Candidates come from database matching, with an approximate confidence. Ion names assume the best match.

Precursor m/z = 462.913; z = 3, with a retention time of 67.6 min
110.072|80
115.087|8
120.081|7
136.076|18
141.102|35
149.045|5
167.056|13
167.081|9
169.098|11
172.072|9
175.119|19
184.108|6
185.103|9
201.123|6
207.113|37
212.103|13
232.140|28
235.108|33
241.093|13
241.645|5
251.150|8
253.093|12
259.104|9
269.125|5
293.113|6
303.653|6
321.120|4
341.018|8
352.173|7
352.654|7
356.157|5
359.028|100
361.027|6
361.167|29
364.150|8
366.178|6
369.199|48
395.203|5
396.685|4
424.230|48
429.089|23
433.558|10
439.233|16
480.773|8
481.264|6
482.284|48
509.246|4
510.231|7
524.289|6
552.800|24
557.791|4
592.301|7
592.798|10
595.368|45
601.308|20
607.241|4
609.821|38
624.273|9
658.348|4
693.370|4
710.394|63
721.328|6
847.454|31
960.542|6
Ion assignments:
175.119,y1 +R
232.140,y2 +G
369.199,y3 +H
185.103,y3++
482.284,y4 +L
241.645,y4++
595.368,y5 +I
710.394,y6 +D
847.454,y7 +H
424.230,y7++
960.542,y8 +L
480.773,y8++
524.289,y9++ +S
552.800,y10++ +G
609.821,y11++ +N
658.348,y12++ +P
439.233,y12+++
169.098,b2 +AP
396.685,b8++
352.173,y3-NH3
693.370,y6-NH3
601.308,y11-NH3++
141.102,a2
172.072,internal-NG
184.108,internal-PN-CO
201.123,internal-SL
212.103,internal-PN
241.093,internal-NGS-H2O
251.150,internal-LH
253.093,internal-HD
259.104,internal-NGS
269.125,internal-PNG
356.157,internal-PNGS
366.178,internal-LHD
395.203,internal-GSLH
110.072,imm H
Candidate peptides:
  APNGSLHDILHGR [99%]
Mods: none | Intensity explained: 64% | Bonds covered: 12 of 12 | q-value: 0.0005 | Taxon: Arabidopsis thaliana | Termini: one end was not made by the enzyme | Residues whose order the peaks leave open: none

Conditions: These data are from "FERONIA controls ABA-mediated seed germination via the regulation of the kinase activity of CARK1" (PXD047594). Biological source: Arabidopsis thaliana. Conditions of this sample: material: immunoprecipitated protein; extract: immunoprecipitation, tryptic digest. Proteolytic enzyme: trypsin. The instrument was Q Exactive HF, and the fragmentation method was HCD.